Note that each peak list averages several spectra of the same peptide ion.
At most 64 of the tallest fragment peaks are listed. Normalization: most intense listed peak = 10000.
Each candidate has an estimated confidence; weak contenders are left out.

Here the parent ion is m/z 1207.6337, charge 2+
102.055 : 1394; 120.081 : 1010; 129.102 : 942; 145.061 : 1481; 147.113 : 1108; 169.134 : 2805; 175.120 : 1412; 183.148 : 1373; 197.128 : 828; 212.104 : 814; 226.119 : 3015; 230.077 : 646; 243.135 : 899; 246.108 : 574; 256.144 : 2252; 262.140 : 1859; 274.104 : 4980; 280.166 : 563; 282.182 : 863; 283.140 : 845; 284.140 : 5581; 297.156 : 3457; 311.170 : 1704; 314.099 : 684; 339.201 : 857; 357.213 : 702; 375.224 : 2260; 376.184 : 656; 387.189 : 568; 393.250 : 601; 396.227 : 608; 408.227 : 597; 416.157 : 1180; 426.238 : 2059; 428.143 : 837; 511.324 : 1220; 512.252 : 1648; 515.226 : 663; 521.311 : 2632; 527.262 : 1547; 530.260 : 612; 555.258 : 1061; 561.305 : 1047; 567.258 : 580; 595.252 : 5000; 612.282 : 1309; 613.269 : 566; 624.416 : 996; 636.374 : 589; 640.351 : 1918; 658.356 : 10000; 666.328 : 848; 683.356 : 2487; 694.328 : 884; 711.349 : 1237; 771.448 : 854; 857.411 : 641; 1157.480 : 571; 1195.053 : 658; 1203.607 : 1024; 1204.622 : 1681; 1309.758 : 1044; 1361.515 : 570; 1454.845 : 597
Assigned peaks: y1 147.113, y2 262.140, y3 375.224, y4 561.305, y5 658.356, y6 771.448, y12 1309.758, b2 145.061, b3 274.104, b4 387.189, y1-18 129.102, y3-18 357.213, y5-18 640.351, a3 246.108, internal-PLA 282.182, internal-PLAG 339.201, internal-PLAGS 426.238, internal-PWID 512.252, imm. E 102.055, imm. F 120.081
Sequence: SGELSVDNFGVPLAGSLIPWIDK
Confidence in the match: 90%
Chemical formula: C111H172N26O34
Calculated monoisotopic mass: 2413.2529 Da
Intensity explained: 39%
Cleavages seen: 10 of 22
Residues the ladder does not order: S1-G2, S5-V11, P12-L17

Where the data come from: The sample was taken from Escherichia coli. Which fragmentation method? HCD.